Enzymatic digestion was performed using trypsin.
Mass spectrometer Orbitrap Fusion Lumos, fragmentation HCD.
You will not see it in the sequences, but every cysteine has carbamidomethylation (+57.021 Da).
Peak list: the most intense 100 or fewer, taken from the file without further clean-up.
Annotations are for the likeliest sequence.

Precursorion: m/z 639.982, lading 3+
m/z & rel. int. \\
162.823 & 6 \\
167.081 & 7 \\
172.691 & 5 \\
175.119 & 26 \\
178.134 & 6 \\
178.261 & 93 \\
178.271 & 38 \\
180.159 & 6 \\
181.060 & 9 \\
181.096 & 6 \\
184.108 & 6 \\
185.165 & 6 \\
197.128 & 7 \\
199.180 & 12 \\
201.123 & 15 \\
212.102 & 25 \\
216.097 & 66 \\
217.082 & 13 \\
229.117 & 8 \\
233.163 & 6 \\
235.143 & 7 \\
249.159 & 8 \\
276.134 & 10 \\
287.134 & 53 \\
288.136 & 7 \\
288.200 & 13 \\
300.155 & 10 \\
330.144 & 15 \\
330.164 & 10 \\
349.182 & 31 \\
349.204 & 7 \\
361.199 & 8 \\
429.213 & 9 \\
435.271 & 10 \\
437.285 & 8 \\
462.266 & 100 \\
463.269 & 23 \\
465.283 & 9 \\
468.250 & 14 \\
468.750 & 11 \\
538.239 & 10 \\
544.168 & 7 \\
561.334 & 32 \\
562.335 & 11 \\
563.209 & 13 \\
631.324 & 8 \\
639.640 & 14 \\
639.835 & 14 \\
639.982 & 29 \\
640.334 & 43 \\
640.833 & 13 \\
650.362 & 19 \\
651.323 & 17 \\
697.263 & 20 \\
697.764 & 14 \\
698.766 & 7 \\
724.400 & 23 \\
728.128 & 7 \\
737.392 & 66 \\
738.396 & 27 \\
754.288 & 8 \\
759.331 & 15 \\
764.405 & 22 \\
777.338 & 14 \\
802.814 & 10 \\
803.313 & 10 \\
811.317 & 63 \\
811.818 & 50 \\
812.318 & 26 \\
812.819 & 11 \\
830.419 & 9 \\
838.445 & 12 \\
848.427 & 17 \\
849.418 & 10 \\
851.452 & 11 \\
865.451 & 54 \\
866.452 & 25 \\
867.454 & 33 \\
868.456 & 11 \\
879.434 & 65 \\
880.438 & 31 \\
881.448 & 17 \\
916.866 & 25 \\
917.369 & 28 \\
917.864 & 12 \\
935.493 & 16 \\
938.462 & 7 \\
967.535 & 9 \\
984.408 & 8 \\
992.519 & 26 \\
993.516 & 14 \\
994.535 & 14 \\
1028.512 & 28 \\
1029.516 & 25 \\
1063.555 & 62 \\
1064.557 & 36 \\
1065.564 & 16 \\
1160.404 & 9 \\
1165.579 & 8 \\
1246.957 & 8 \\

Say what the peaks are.
737.392	y_6
865.451	y_7
639.982	parent(3+)
1028.512	y_8
738.396	y_6 iso1
175.119	y_1
866.452	y_7 iso1
1029.516	y_8 iso1
650.362	y_5
848.427	y_7-NH3
759.331	b_7-H2O
777.338	b_7
563.209	b_5
288.200	y_2
330.164	int(DLT)
435.271	y_3
276.134	b_2

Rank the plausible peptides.
1) FQDGDLTLYQSNTFLR, probability 99%

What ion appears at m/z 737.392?
At m/z 737.392: y_6, corresponding to the last 6 residues (SNTFLR), charge 1+.

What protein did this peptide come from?
Glutathione S-transferase (A0A2I3N817, Papio anubis), residues 59 to 74; number of other genes with the same peptide: 2.

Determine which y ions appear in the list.
y1, y2, y3, y5, y6, y7 and y8.

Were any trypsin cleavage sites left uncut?
No missed cleavages.